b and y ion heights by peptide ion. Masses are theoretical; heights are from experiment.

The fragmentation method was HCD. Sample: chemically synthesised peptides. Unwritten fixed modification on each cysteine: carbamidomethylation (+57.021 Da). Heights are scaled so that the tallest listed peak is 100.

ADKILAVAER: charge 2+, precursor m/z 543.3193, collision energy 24
175.119 5 y1
187.071 1 b2
304.162 2 y2
315.166 20 b3
375.199 11 y3
428.250 46 b4
450.287 40 y8^2
474.267 15 y4
507.801 9 y9^2
541.334 19 b5
545.304 47 y5
612.372 7 b6
658.388 100 y6
711.440 7 b7
771.472 47 y7
899.567 4 y8
911.520 1 b9

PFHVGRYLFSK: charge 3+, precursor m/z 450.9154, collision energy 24
147.113 11 y1
234.145 6 y2
245.128 12 b2
347.693 2 b6^2
381.213 2 y3
382.187 6 b3
435.745 8 y7^2
481.256 4 b4
485.279 19 y8^2
485.767 14 b8^2
553.809 100 y9^2
559.301 11 b9^2
602.817 7 b10^2
627.343 54 y10^2
657.361 1 y5
870.483 5 y7
969.552 4 y8

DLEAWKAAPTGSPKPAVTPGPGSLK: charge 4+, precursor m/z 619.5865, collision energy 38
147.113 14 y1
229.118 36 b2
251.155 8 y5^2
260.197 6 y2
328.192 42 y7^2
347.229 5 y3
358.161 22 b3
378.716 4 y8^2
404.250 5 y4
429.198 20 b4
443.227 1 b8^2
501.303 35 y5
558.325 36 y6
576.343 3 y12^2
615.277 8 b5
624.869 3 y13^2
655.377 100 y7
668.385 1 y14^2
696.896 3 y15^2
743.372 3 b6
747.420 4 y16^2
756.425 12 y8
775.404 2 b15^2
787.437 6 y24^3
795.946 12 y17^2
810.923 2 b16^2
814.409 14 b7
831.465 4 y18^2
855.493 4 y9
860.457 2 b17^2
866.983 5 y19^2
885.446 15 b8
926.531 4 y10
931.031 2 y20^2
1023.583 20 y11
1227.600 3 b12
1248.731 3 y13

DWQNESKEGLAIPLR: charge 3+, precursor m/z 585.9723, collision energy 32
175.119 14 y1
193.132 9 y3^2
249.674 2 y4^2
288.203 2 y2
302.114 29 b2
385.256 100 y3
430.172 8 b3
498.340 31 y4
498.814 7 y9^2
537.728 2 b9^2
542.330 14 y10^2
544.215 3 b4
569.377 66 y5
606.851 6 y11^2
663.872 32 y12^2
673.258 7 b5
682.461 12 y6
727.902 26 y13^2
739.482 34 y7
760.290 3 b6
868.525 32 y8
996.620 5 y9
1017.427 1 b8
1074.449 15 b9
1083.652 9 y10
1187.533 2 b10
1258.570 1 b11

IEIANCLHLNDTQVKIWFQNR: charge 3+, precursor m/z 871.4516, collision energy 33
175.119 23 y1
243.134 100 b2
289.162 6 y2
356.218 13 b3
417.220 9 y3
496.277 13 y7^2
564.289 35 y4
660.365 10 y10^2
750.368 77 y5
831.442 11 y13^2
863.452 71 y6
899.971 27 y14^2
951.472 6 b8
956.513 7 y15^2
991.547 47 y7
1036.528 15 y16^2
1090.616 17 y8
1129.068 15 y18^2
1185.610 11 y19^2
1218.674 7 y9
1219.618 8 b20^2
1293.626 9 b11
1434.749 6 y11
1548.792 20 y12
1661.876 11 y13
1798.935 6 y14

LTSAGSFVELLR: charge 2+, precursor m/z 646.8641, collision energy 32
175.119 11 y1
215.139 31 b2
288.203 6 y2
302.171 3 b3
373.208 1 b4
388.737 1 y6^2
401.287 11 y3
430.230 1 b5
432.253 1 y7^2
496.282 1 y9^2
517.262 1 b6
530.330 22 y4
539.798 1 y10^2
590.322 1 y11^2
629.398 28 y5
664.330 1 b7
763.398 1 b8
776.466 31 y6
863.499 30 y7
892.441 1 b9
920.520 84 y8
991.557 34 y9
1078.589 100 y10
1179.637 14 y11

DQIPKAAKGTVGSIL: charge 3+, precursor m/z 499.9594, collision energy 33
132.102 53 y1
244.093 100 b2
245.186 4 y2
357.177 13 b3
389.239 1 y4
454.230 1 b4
455.261 1 b9^2
555.319 1 b11^2
571.351 1 y12^2
583.830 1 b12^2
589.356 1 y6
627.346 1 b13^2
653.362 1 b6
683.888 1 b14^2
724.399 1 b7
852.494 1 b8
909.515 1 b9

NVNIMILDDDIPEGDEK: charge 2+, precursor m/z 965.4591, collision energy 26
147.113 2 y1
214.119 20 b2
276.155 4 y2
328.162 30 b3
391.182 4 y3
441.246 38 b4
448.204 6 y4
572.286 26 b5
577.246 2 y5
674.299 100 y6
685.370 26 b6
745.340 1 y13^2
787.383 10 y7
798.454 11 b7
858.903 2 y15^2
902.410 6 y8
1028.508 2 b9
1132.464 36 y10
1143.535 10 b10
1245.548 48 y11
1256.619 10 b11
1358.632 30 y12
1489.673 27 y13
1602.757 4 y14
1716.800 3 y15

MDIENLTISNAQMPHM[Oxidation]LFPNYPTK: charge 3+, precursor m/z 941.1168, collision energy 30
147.113 15 y1
247.075 93 b2
248.160 8 y2
345.213 100 y3
360.159 37 b3
489.201 28 b4
508.277 29 y4
603.244 19 b5
632.313 7 y10^2
680.840 7 y11^2
716.328 25 b6
719.372 99 y6
746.360 19 y12^2
866.441 26 y7
946.445 36 y16^2
979.525 9 y8
1002.987 20 y17^2
1053.511 19 y18^2
1360.672 41 y11

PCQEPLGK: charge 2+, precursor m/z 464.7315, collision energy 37
147.113 23 y1
204.134 77 y2
258.091 35 b2
317.218 14 y3
386.149 23 b3
414.271 100 y4
416.205 2 y7^2
515.192 61 b4
543.314 7 y5
612.245 10 b5
671.372 7 y6
831.403 32 y7

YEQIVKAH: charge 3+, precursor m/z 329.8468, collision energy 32
156.077 100 y1
227.114 55 y2
227.642 4 y4^2
284.184 2 y5^2
293.113 7 b2
355.209 34 y3
421.172 6 b3
454.277 29 y4
567.361 12 y5

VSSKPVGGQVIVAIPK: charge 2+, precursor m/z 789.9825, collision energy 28
147.113 6 y1
187.108 3 b2
244.166 100 y2
274.140 2 b3
357.250 7 y3
402.235 12 b4
420.732 3 b9^2
428.287 7 y4
470.267 12 b10^2
499.287 4 b5
526.809 22 b11^2
527.355 3 y5
576.343 16 b12^2
589.369 13 y12^2
598.356 6 b6
611.861 11 b13^2
640.439 3 y6
653.416 10 y13^2
655.377 2 b7
668.403 1 b14^2
696.932 8 y14^2
712.399 1 b8
739.508 2 y7
740.448 8 y15^2
840.457 4 b9
867.566 1 y8
924.588 3 y9
939.526 8 b10
981.609 10 y10
1052.610 7 b11
1080.678 4 y11
1151.678 5 b12
1177.730 70 y12
1222.715 14 b13
1305.825 1 y13
1335.799 27 b14
1392.857 1 y14